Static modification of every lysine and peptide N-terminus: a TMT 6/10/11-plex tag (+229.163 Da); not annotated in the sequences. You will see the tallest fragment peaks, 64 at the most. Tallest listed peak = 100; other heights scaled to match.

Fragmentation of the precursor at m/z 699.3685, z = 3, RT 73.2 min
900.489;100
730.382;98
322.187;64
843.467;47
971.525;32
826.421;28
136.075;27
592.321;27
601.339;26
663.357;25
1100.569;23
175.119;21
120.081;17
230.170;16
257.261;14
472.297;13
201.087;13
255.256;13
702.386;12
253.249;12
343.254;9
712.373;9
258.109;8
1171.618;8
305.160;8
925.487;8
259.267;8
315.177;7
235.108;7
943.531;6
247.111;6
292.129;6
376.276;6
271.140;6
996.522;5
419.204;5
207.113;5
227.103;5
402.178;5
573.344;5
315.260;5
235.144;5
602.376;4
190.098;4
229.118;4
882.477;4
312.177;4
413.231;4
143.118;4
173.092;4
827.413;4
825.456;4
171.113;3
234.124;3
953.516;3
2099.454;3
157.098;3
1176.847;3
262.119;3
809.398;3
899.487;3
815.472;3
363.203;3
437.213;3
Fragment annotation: {"y1 +R": 175.119, "y2 +F": 322.187, "y5 +GVN": 592.321, "y6 +A": 663.357, "y7 +Y": 826.421, "y8 +V": 925.487, "y9 +A": 996.522, "b1 +I": 343.254, "b2 +E": 472.297, "b3 +E": 601.339, "b4 +E": 730.382, "b5 +L": 843.467, "b6 +G": 900.489, "b7 +A": 971.525, "b8 +E": 1100.569, "y2-NH3": 305.160, "y3-NH3": 419.204, "y7-NH3": 809.398, "b4-H2O": 712.373, "b5-H2O": 825.456, "b6-H2O": 882.477, "b7-H2O": 953.516, "a1": 315.260, "a3": 573.344, "a4": 702.386, "a5": 815.472, "a7": 943.531, "int(LG-CO)": 143.118, "int(GV)": 157.098, "int(LG)": 171.113, "int(AE-CO)": 173.092, "int(AE)": 201.087, "int(YA-CO)": 207.113, "int(NF-CO)": 234.124, "int(YA)": 235.108, "int(GAE)": 258.109, "int(NF)": 262.119, "int(GVN)": 271.140, "int(YAG)": 292.129, "imm. F": 120.081, "imm. Y": 136.075, "whole tag": 230.170}
Suggested sequence: IEEELGAEAVYAGVNFR
Probability: 99%
PTMs: only the fixed ones | Molecular formula: C91[13C]4H147N22[15N]O30 | Precursor mass error: +2.3 ppm | Intensity explained: 85% | Bond coverage: 14 of 16 | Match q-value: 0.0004 | Organism: Pisum sativum | Measured neutral mass: 2095.084 Da

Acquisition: The sample derives from Lathyrus oleraceus subsp. oleraceus. Recorded for this sample: material: seed protein isolate. Digest: trypsin. Instrument for these spectra: Q Exactive.